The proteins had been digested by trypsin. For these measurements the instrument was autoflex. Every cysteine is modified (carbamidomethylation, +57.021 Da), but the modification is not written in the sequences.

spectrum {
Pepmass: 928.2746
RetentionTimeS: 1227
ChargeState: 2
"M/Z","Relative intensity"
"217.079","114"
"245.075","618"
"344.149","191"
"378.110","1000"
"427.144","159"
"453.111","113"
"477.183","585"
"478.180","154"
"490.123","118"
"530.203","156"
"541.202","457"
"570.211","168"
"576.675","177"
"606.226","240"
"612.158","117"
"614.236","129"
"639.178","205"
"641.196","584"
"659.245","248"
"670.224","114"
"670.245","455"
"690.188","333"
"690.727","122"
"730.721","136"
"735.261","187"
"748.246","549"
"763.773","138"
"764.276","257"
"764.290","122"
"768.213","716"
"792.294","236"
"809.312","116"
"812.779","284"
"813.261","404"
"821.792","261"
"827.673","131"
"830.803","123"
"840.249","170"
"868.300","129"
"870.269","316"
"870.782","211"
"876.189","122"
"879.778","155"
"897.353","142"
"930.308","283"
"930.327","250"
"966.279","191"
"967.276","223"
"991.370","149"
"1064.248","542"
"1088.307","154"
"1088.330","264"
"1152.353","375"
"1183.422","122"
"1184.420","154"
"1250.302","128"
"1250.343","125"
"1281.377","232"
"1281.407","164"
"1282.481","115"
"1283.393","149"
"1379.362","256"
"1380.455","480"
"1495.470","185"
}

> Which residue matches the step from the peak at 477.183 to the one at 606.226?
The difference is 129.043, which corresponds to glutamate (E), residue mass 129.043.

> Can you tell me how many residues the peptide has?
Its length is 18 residues.

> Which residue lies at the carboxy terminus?
Aspartate [D].

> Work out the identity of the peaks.
y3 +DED: 378.110
y4 +V: 477.183
y5 +E: 606.226
y6 +E: 735.261
y7 +G: 792.294
y9 +S(+79.97)E: 1088.330
b6: 453.111
b8 +GE: 639.178
b9 +E: 768.213
b11 +S(+79.97)E: 1064.248
b13 +GE: 1250.343
b14 +E: 1379.362
y2-H2O: 245.075
b8-H3PO4: 541.202
b9-H3PO4: 670.245
b11-H3PO4: 966.279
b13-H3PO4: 1152.353
b14-H3PO4: 1281.377
b15-H3PO4: 1380.455
b16-H3PO4: 1495.470
b11-H3PO4 M+1: 967.276

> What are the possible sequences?
GGGS(+79.97)GGGEES(+79.97)EGEEVDED (high)

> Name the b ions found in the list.
b6, b8, b9, b11, b13 and b14.

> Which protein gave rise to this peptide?
Transcriptional regulator protein Pur-beta (PURB, Q96QR8), residues 295 to 312.

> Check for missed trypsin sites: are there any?
Zero.